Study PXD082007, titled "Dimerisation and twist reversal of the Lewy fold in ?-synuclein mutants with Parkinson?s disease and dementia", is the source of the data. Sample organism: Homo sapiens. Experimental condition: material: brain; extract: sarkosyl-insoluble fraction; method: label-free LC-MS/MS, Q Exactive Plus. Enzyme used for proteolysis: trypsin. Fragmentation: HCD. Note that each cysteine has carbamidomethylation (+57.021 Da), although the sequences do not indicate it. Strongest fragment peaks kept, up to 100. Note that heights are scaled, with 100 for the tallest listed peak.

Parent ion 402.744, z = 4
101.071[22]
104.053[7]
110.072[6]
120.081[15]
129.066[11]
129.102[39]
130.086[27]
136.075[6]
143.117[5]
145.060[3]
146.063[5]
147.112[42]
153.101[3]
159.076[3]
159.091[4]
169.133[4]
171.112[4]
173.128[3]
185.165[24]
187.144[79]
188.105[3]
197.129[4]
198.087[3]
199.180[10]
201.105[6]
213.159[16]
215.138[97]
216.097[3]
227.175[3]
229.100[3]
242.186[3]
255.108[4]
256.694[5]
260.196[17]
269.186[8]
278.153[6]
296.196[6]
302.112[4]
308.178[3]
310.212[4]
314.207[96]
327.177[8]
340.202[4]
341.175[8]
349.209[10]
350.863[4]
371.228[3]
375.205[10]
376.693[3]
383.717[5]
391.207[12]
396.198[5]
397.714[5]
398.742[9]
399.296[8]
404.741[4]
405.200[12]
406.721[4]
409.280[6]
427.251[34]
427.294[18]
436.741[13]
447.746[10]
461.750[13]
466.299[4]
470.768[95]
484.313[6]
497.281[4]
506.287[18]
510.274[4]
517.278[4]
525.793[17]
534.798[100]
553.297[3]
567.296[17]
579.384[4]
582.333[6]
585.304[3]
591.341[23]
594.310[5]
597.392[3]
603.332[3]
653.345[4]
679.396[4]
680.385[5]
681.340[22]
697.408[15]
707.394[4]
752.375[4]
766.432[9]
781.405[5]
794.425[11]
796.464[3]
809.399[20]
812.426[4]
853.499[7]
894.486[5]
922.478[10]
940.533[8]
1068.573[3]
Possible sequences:
1) TLVLIGASGVGRSHIK (prob. 0.99)
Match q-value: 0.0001 | Source protein: 55 kDa erythrocyte membrane protein (MPP1, Q00013) | Protein positions: 284-299 | Taxon: Homo sapiens | Precursor neutral mass: 1606.947 Da
Ions assigned:
101.071  GA-CO internal
110.072  immonium H
129.066  GA internal
129.102  y(1)-H2O
130.086  y(1)-NH3
143.117  IG-CO internal
145.060  SG internal
147.112  y(1)
159.076  AS internal
171.112  IG internal
185.165  LV-CO internal
187.144  a(2)
197.129  b(2)-H2O
198.087  GAS-H2O internal
199.180  LI-CO internal
213.159  LV internal
215.138  b(2)
216.097  GAS internal
227.175  LI internal
242.186  y(2)-H2O
260.196  y(2)
296.196  b(3)-H2O
314.207  b(3)
340.202  y(6)-H2O²⁺
349.209  y(6)²⁺
398.742  y(7)²⁺
399.296  a(4)
409.280  b(4)-H2O
427.251  y(8)²⁺
427.294  b(4)
470.768  y(9)²⁺
497.281  y(10)-H2O²⁺
506.287  y(10)²⁺
525.793  y(11)-H2O²⁺
534.798  y(11)²⁺
579.384  b(6)-H2O
582.333  y(12)-H2O²⁺
591.341  y(12)²⁺
597.392  b(6)
679.396  y(6)-H2O
680.385  y(6)-NH3
697.408  y(6)
853.499  y(8)
940.533  y(9)